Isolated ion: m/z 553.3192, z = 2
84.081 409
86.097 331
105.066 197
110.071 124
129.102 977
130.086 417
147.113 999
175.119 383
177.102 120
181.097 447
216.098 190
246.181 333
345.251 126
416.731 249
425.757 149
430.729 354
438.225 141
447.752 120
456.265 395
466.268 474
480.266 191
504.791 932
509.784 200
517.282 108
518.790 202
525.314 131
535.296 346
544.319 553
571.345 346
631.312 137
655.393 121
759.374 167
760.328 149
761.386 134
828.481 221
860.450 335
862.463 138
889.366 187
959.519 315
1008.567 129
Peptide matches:
- KLTEVKMEK (40%)
- other (60%)
Interpreted peaks:
mz,ion
84.081,imm K-NH3
86.097,imm L/I
129.102,y1-H2O
130.086,y1-NH3
147.113,y1
480.266,b8²⁺
517.282,y4-H2O
535.296,y4
571.345,b5
959.519,b8

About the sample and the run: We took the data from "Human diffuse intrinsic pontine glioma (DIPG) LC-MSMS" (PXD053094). The sample comes from Homo sapiens. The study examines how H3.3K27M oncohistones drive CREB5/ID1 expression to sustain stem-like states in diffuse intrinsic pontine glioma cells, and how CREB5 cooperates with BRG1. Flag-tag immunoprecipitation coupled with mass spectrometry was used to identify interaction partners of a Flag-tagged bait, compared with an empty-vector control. Sample conditions: material: anti-Flag immunoprecipitate from whole-cell lysate; extract: Flag affinity pull-down, SDS-PAGE gel bands. Peptides were generated by digestion with trypsin. The fragmentation method was HCD, and the measurements were made on Q Exactive HF.